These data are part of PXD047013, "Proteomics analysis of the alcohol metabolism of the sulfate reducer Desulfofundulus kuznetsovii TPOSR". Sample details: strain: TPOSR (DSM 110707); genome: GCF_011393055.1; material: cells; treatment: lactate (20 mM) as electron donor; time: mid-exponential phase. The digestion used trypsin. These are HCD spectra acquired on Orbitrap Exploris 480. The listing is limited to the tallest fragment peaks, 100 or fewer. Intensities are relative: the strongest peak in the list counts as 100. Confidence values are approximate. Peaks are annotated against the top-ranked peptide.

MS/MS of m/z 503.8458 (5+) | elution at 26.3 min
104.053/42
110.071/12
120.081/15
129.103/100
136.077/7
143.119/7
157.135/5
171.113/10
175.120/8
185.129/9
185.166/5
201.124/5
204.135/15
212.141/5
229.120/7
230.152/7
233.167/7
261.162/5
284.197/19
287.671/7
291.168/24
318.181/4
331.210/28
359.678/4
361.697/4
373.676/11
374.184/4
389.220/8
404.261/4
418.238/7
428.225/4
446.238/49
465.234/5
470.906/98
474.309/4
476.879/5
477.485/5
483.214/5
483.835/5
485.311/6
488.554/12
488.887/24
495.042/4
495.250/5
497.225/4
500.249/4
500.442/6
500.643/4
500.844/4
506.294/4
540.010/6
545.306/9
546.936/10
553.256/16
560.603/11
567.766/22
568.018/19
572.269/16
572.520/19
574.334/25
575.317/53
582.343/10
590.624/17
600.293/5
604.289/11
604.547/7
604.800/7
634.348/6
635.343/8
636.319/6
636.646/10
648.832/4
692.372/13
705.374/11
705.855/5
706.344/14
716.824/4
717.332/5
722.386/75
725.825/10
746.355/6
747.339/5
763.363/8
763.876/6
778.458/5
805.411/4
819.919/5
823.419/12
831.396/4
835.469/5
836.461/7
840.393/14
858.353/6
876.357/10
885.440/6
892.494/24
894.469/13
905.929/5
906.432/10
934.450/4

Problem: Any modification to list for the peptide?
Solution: Modifications to report: none.

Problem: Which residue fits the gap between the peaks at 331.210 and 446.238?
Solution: Difference 115.028, in line with aspartate (D) (residue mass 115.027).

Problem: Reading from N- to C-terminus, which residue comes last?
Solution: Arginine (R)

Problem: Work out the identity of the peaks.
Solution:
  175.120 y1 +R
  331.210 y3 +GV
  446.238 y4 +D
  574.334 y5 +K
  287.671 y5²⁺
  705.374 y6 +M
  705.855 y12²⁺
  470.906 y12³⁺
  763.363 y13²⁺ +D
  819.919 y14²⁺ +I
  546.936 y14³⁺
  885.440 y15²⁺ +M
  590.624 y15³⁺
  636.319 y16³⁺ +H
  230.152 b2 +TK
  746.355 b6
  373.676 b6²⁺
  553.256 b9²⁺ +MID
  840.393 b14²⁺
  560.603 b14³⁺
  905.929 b15²⁺ +M
  604.289 b15³⁺
  428.225 y4-H2O
  212.141 b2-H2O
  831.396 b14-H2O²⁺
  500.249 p-H2O⁵⁺
  500.442 p-NH3⁵⁺
  104.053 imm. M
  110.071 imm. H
  120.081 imm. F
  136.077 imm. Y
  500.643 p-NH3⁵⁺ iso1
  500.844 p-NH3⁵⁺ iso2

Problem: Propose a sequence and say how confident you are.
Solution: TKESYHMIDERAFAMMKDGVR
Chance of being right: 0.98

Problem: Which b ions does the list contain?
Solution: b2, b6, b9, b14 and b15.